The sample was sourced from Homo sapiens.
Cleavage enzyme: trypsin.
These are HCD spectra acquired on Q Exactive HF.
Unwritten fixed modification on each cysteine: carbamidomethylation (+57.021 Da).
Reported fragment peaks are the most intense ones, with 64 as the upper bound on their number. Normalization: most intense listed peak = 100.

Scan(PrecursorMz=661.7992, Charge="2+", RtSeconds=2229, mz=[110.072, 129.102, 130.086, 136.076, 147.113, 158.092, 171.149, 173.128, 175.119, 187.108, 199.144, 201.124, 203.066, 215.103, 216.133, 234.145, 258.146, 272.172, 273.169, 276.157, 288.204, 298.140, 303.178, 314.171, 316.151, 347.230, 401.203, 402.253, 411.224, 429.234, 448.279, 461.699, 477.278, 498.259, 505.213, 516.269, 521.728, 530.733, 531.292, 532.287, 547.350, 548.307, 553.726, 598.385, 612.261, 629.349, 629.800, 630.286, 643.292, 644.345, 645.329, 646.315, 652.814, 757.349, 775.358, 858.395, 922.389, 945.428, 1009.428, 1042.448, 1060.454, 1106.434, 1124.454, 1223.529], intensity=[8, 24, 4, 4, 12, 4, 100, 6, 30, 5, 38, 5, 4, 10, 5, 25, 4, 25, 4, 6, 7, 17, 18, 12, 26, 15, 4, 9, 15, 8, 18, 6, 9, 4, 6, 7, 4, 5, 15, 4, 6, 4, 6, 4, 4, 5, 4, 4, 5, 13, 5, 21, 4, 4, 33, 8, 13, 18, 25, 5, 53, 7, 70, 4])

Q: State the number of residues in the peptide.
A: Its length is 11 residues.

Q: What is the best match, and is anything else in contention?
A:
1. VVDSM(+15.99)EDEVQR - high, 99%

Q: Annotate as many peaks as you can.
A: 175.119 y1; 303.178 y2; 531.292 y4; 646.315 y5; 775.358 y6; 922.389 y7; 461.699 y7^2+; 1009.428 y8; 505.213 y8^2+; 1124.454 y9; 1223.529 y10; 612.261 y10^2+; 199.144 b2; 314.171 b3; 401.203 b4; 158.092 y1-17; 757.349 y6-18; 858.395 y7-64; 945.428 y8-64; 1060.454 y9-64; 1106.434 y9-18; 553.726 y9-18^2+; 171.149 a2; 629.800 precursor-64^2+; 187.108 int VD-28; 203.066 int DS; 215.103 int VD

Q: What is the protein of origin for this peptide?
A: Phenylalanine--tRNA ligase alpha subunit (FARSA, Q9Y285), residues 128 to 138.

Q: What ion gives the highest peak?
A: m/z 171.149 corresponds to a2, i.e. the first 2 residues (VV), charge 1+, minus CO.

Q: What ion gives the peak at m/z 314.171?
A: m/z 314.171 is labelled b3, which refers to the first 3 residues (VVD), charge 1+.

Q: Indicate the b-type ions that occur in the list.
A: b2, b3 and b4.